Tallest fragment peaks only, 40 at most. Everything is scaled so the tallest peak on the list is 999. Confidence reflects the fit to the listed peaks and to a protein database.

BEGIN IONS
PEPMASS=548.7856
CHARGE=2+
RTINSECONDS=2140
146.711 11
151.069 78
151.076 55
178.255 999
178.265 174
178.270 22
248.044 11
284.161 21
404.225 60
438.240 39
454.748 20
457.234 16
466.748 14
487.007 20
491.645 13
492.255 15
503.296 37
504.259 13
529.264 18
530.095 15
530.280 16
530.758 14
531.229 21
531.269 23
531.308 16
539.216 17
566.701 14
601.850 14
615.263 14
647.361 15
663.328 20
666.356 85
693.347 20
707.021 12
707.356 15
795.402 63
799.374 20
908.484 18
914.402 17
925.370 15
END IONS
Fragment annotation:
404.225,y3 +TQR
503.296,y4 +V
666.356,y5 +Y
795.402,y6 +E
908.484,y7 +I
454.748,y7++
693.347,b6
284.161,b3-H2O
Putative IDs: {"TSIEYVTQR": "99%"}
Calculated monoisotopic mass: 1095.5560 Da
Matched intensity: 15%
Observed mass: 1095.557 Da
Order taken from the database: T1-S2, T7-R9

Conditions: Sample species: Homo sapiens. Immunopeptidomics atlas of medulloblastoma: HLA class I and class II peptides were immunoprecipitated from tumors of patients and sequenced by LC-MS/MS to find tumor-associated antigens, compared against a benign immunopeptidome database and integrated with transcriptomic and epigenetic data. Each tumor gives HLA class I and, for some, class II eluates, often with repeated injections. Sample details: material: brain tumor tissue; clinical group: medulloblastoma; extract: HLA class I immunoprecipitation (W6/32). Digestion: none; peptides measured without protease treatment. Acquired on Orbitrap Fusion Lumos with CID.